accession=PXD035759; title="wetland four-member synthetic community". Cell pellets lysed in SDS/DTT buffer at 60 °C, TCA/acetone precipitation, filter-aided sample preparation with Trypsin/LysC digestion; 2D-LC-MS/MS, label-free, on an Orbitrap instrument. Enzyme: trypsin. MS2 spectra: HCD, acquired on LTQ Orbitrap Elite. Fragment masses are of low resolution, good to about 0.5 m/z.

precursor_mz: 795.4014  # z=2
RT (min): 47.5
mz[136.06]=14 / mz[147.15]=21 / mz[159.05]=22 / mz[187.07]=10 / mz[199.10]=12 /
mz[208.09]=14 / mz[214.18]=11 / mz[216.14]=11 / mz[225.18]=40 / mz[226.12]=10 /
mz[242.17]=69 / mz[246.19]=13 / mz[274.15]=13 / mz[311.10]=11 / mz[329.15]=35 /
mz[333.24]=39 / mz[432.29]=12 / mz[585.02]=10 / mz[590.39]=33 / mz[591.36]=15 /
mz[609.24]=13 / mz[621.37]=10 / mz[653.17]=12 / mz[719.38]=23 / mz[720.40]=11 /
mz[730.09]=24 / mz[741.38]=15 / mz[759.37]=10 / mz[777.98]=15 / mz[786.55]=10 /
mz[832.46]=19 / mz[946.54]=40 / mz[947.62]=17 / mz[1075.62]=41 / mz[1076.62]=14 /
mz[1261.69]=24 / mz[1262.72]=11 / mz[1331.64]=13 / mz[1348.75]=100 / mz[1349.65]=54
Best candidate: IQSWENLEGTVWK, 0.99
PTMs: none
Chemical formula: C73H108N18O22
Explained intensity: 81%
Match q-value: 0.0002
Fragment matches: y1 = 147.15, immonium W = 159.05, a2 = 214.18, b2-NH3 = 225.18, b2 = 242.17, b3-H2O = 311.10, b3 = 329.15, y2 = 333.24, y3 = 432.29, y5 = 590.39, y5 13C = 591.36, y6 = 719.38, y6 13C = 720.40, y12-H2O(2+) = 730.09, b6-NH3 = 741.38, precursor-H2O(2+) = 786.55, y7 = 832.46, y8 = 946.54, y8 13C = 947.62, y9 = 1075.62, y9 13C = 1076.62, y10 = 1261.69, y10 13C = 1262.72, y11-NH3 = 1331.64, y11 = 1348.75, y11 13C = 1349.65